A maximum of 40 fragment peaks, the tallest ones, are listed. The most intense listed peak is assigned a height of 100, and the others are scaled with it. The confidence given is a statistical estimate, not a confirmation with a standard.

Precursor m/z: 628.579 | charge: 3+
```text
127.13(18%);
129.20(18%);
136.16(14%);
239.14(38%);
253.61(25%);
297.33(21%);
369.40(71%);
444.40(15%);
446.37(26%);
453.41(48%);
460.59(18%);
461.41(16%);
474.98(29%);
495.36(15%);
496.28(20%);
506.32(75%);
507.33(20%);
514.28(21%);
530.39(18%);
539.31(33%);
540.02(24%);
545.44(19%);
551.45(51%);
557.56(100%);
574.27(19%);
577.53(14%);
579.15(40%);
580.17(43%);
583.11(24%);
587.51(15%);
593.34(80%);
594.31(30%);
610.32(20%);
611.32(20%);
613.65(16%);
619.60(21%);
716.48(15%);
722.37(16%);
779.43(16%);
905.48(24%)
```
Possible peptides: {"THSTSS[+79.9663]SLGS[+79.9663]GESPFSR": "very low, 30%", "THSTSSS[+79.9663]LGS[+79.9663]GESPFSR": "very low, 15%", "THS[+79.9663]TSSSLGS[+79.9663]GESPFSR": "very low, 15%", "THSTS[+79.9663]SSLGS[+79.9663]GESPFSR": "very low, 10%"}
Same sequence; the site is what is uncertain.
Measured neutral mass: 1882.715 Da
Explained peaks for the leading candidate:
239.14 → b2+
297.33 → y5++
453.41 → y9-H3PO4++
496.28 → b5-H2O+
506.32 → y4+
507.33 → y4+ isotope
514.28 → b5+
593.34 → y5+
594.31 → y5+ isotope
722.37 → y6+
779.43 → y7+
905.48 → y9-H3PO4+

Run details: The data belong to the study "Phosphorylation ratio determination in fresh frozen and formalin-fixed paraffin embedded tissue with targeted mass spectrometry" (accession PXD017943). The sample originates from Homo sapiens. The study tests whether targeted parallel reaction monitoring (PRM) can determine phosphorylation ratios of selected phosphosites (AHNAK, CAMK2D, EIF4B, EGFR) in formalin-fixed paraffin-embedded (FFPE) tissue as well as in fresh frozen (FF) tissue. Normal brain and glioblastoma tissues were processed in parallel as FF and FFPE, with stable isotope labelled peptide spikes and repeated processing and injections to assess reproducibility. Acquired on Orbitrap Fusion Lumos. Fragment masses are of low resolution, good to about 0.5 m/z.